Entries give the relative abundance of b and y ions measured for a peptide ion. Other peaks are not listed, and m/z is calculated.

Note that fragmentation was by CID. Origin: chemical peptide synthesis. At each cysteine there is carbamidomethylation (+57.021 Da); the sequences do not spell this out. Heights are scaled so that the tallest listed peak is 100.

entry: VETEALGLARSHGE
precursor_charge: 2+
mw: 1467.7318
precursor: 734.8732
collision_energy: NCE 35
x: [826.417, 620.818, 656.311, 939.501, 632.836, 661.347, 585.274, 1010.538, 769.395, 1040.573, 1127.605, 643.330, 685.339, 505.773, 1240.628, 342.141, 530.246, 570.294, 429.173, 700.351, 813.435, 1139.580, 229.118, 470.254, 884.472, 330.166, 459.209, 1264.664, 385.201, 564.306, 1369.671]
abundance: [100.0, 60.2, 45.3, 39.5, 34.5, 33.2, 22.7, 20.9, 19.7, 18.5, 11.2, 8.9, 8.0, 7.4, 7.3, 7.0, 7.0, 6.7, 6.5, 5.6, 4.9, 4.6, 3.0, 2.9, 2.6, 2.4, 2.4, 1.4, 0.8, 0.7, 0.2]
ion: ["y8", "y12++", "y6", "y9", "b12++", "b13++", "y5", "y10", "y7", "b10", "b11", "b6", "y13++", "y10++", "y12", "y3", "b5", "y11++", "y4", "b7", "b8", "y11", "b2", "y9++", "b9", "b3", "b4", "b12", "y7++", "b11++", "y13"]

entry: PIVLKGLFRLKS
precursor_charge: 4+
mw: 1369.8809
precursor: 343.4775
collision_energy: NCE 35
x: [410.756, 425.283, 387.589, 422.620, 423.297, 310.213, 325.703, 211.144, 474.803, 531.345, 382.245, 316.871, 276.199, 580.879, 650.398, 379.922, 274.173, 304.710, 551.392, 354.566, 106.050, 361.252, 434.786, 633.426, 503.330, 512.837, 347.229, 820.504, 234.145, 255.166, 608.413, 569.379, 252.169, 763.482, 721.497, 174.118]
abundance: [100.0, 67.2, 59.1, 37.9, 36.9, 31.1, 22.6, 18.0, 16.8, 15.6, 12.5, 8.4, 7.1, 7.0, 5.7, 4.4, 2.7, 2.5, 2.5, 2.3, 2.0, 1.9, 1.7, 1.5, 1.4, 1.1, 1.0, 0.9, 0.8, 0.7, 0.5, 0.5, 0.2, 0.2, 0.1, 0.1]
ion: ["y7++", "y11+++", "y10+++", "b11+++", "b4", "b3", "y5++", "b2", "y8++", "y9++", "y6++", "y8+++", "b5++", "y10++", "y5", "b10+++", "y7+++", "b6++", "b5", "y9+++", "y1", "b7++", "b8++", "b11++", "y4", "b9++", "y3", "y7", "y2", "y6+++", "b6", "b10++", "y4++", "y6", "b7", "y3++"]

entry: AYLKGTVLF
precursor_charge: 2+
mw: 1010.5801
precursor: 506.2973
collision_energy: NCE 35
x: [846.508, 733.424, 777.487, 166.086, 279.170, 423.758, 235.108, 664.403, 348.192, 476.287, 634.356, 536.308, 378.239, 470.779, 389.247, 367.216, 533.308, 479.286, 940.550, 267.158, 238.647]
abundance: [100.0, 41.5, 36.5, 33.5, 20.5, 19.6, 14.2, 14.0, 7.9, 4.8, 4.6, 4.6, 2.6, 1.6, 1.3, 0.6, 0.5, 0.4, 0.2, 0.2, 0.1]
ion: ["b8", "b7", "y7", "y1", "y2", "b8++", "b2", "y6", "b3", "b4", "b6", "y5", "y3", "y8++", "y7++", "b7++", "b5", "y4", "y8", "b5++", "b4++"]

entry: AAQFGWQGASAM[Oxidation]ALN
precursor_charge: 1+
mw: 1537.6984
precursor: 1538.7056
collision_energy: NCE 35
x: [1406.652, 1293.568, 1222.531, 917.426, 1075.496, 750.345, 1121.504, 878.404, 1268.573, 1004.458, 1396.631, 1064.483, 789.368, 846.389, 661.309, 693.324, 622.286]
abundance: [100.0, 35.4, 28.3, 25.1, 19.0, 17.1, 13.4, 12.9, 12.7, 11.8, 11.4, 10.7, 8.9, 5.9, 3.4, 0.8, 0.7]
ion: ["b14", "b13", "b12", "b9", "b11", "y8", "y11", "y9", "y12", "b10", "y13", "y10", "b7", "b8", "b6", "y7", "y6"]

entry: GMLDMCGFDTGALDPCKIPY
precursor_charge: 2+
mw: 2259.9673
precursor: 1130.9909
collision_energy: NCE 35
x: [1982.848, 1484.585, 777.369, 777.396, 1040.454, 935.386, 1369.558, 1027.368, 892.423, 1234.614, 912.341, 1005.507, 1036.960, 1553.730, 1869.764, 1256.474, 1076.544, 1349.641, 980.418, 1713.761, 1741.669, 765.273, 520.313, 708.251, 1185.437, 548.221, 392.218, 857.384, 1496.709, 417.180, 680.344, 1581.638, 675.324, 567.287, 617.810, 748.858, 1844.802, 1959.828, 1133.566]
abundance: [100.0, 66.2, 31.7, 31.7, 31.5, 20.4, 19.2, 16.9, 13.0, 12.1, 10.5, 10.3, 9.2, 9.1, 7.7, 7.7, 7.5, 7.0, 5.3, 4.5, 4.1, 4.1, 4.0, 3.9, 3.9, 2.9, 2.9, 2.8, 2.5, 2.4, 2.3, 2.1, 1.9, 1.6, 1.6, 1.4, 1.2, 0.6, 0.2]
ion: ["b18", "b14", "y14++", "y6", "b19++", "b17++", "b13", "b9", "y7", "y11", "b8", "y8", "y18++", "y14", "b17", "b12", "y9", "y12", "y17++", "y15", "b16", "b7", "y4", "b6", "b11", "b5", "y3", "y15++", "y13", "b4", "y5", "b15", "y12++", "y10++", "y11++", "y13++", "y16", "y17", "y10"]